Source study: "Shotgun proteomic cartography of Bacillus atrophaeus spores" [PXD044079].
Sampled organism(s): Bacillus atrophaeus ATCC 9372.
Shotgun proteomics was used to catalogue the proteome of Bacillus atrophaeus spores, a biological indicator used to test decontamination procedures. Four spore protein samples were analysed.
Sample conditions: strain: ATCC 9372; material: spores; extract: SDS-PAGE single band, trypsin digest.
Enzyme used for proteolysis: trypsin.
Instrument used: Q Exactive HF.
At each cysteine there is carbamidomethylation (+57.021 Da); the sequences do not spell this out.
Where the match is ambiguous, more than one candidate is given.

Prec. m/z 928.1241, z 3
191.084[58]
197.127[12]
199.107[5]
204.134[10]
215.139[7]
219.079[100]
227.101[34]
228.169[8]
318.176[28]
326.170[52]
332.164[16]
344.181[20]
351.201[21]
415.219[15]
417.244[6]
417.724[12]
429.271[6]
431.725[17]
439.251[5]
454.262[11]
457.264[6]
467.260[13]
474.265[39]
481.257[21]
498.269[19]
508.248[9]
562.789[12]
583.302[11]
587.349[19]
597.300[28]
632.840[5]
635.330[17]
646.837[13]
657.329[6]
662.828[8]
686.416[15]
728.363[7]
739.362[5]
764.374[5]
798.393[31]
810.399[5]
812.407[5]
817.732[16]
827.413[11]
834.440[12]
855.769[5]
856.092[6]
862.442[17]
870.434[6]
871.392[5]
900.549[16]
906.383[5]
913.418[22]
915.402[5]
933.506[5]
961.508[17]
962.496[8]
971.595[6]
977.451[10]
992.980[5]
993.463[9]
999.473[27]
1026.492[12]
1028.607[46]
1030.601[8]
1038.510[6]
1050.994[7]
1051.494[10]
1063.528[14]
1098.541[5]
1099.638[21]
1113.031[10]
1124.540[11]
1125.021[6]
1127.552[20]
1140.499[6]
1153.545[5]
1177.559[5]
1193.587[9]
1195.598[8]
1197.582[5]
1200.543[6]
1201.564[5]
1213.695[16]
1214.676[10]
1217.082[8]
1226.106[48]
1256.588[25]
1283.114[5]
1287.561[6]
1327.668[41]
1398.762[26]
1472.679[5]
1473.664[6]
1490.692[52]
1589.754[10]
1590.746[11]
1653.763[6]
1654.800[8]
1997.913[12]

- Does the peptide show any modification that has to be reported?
  None.

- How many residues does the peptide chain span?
  24 residues.

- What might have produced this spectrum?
  SMLPEVKPSSHVYAETIDYHFFGK, 99%

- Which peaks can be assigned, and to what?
  191.084 a2, 199.107 internal PE-CO, 204.134 y2, 219.079 b2, 227.101 internal PE, 228.169 internal VK, 326.170 internal PEV, 332.164 b3, 351.201 y3, 415.219 internal AETI, 439.251 internal LPEV, 454.262 internal PEVK, 498.269 y4, 508.248 internal PSSHV, 597.300 b11²⁺, 635.330 y5, 646.837 b12²⁺, 657.329 b6, 728.363 b13²⁺, 798.393 y6, 817.732 y21³⁺, 870.434 b16-NH3²⁺, 913.418 y7, 992.980 b18²⁺, 999.473 y17²⁺, 1026.492 y8, 1038.510 b10-H2O, 1063.528 y18²⁺, 1127.552 y9, 1177.559 y20²⁺, 1193.587 b11, 1217.082 y21-H2O²⁺, 1226.106 y21²⁺, 1256.588 y10, 1472.679 y12-H2O, 1473.664 y12-NH3, 1490.692 y12, 1589.754 y13, 1590.746 y13 isotope, 1997.913 y17
Probably co-isolated: ITEIANNAGATIVIGVGGGK (2+, m/z 928.01): 215.139 b2, 318.176 y4, 344.181 b3, 417.244 y5, 457.264 b4, 474.265 y6, 587.349 y7, 686.416 y8, 900.549 y10, 1028.607 y12, 1099.638 y13, 1398.762 y16